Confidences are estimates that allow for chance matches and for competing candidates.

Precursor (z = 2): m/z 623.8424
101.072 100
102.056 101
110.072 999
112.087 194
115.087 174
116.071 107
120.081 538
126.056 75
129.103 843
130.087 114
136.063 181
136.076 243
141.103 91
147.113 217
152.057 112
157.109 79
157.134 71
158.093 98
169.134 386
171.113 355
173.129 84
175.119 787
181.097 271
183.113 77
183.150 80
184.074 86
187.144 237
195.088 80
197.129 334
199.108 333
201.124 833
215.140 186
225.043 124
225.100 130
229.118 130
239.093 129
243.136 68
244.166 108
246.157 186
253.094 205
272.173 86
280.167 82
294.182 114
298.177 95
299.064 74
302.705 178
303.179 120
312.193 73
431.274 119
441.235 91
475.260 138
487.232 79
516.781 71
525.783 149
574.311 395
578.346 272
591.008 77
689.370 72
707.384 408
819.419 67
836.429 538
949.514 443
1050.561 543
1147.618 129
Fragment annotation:
175.119 y1
1050.561 y8
120.081 immonium F
836.429 y6
949.514 y7
707.384 y5
574.311 y9++
169.134 a2
171.113 PT-CO internal
197.129 b2
199.108 PT internal
578.346 y4
181.097 PT-H2O internal
187.144 TL-CO internal
112.087 immonium R-NH3
215.140 TL internal
525.783 y8++
475.260 y7++
1147.618 y9
303.179 y2
431.274 y3
294.182 PTL-H2O internal
102.056 immonium E
101.072 immonium Q
158.093 y1-NH3
298.177 b3
441.235 PTLE internal
280.167 b3-H2O
157.109 y1-H2O
312.193 PTL internal
689.370 y5-H2O
516.781 y8-H2O++
243.136 LE internal
Best hit: VPTLEEFKQR
How sure: very strong, 99%
Modifications: none; Share of listed intensity explained: 57%; Species: Neurospora crassa

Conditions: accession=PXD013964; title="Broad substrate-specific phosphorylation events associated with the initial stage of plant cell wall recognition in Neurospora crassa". This sample is of Neurospora crassa origin. Conditions of this sample: strain: FGSC 2489; genotype: wild type; medium: Vogel's salts, pre-grown on 2% sucrose; treatment: cellobiose; dose: 0.5%; time: 2 minute; extract: IMAC phosphopeptide enrichment. The sample was digested using trypsin. Spectra were acquired on Q Exactive.